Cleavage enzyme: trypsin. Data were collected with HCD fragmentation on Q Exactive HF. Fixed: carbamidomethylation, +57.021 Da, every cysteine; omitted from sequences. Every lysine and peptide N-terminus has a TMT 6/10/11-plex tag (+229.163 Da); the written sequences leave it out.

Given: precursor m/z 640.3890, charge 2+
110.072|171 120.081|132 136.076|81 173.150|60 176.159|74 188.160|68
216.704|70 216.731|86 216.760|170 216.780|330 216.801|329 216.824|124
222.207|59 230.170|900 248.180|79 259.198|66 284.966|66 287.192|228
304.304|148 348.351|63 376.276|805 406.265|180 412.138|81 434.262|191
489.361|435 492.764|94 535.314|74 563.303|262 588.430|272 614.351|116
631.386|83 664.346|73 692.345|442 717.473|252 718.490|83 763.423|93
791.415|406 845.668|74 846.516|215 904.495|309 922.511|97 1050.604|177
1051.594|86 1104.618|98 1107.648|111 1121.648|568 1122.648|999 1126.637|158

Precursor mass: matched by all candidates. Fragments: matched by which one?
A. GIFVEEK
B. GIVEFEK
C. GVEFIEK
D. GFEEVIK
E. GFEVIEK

Best fit: D
Count the b and y ions that match: 3 for A, 3 for B, 3 for C, 11 for D and 7 for E.

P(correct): 99%
Matched peaks: 120.081: imm F; 230.170: whole tag; 259.198: a1; 287.192: b1; 376.276: y1; 406.265: a2; 434.262: b2; 489.361: y2; 535.314: a3; 563.303: b3; 588.430: y3; 631.386: precursor-H2O 2+; 692.345: b4; 717.473: y4; 763.423: a5; 791.415: b5; 846.516: y5; 904.495: b6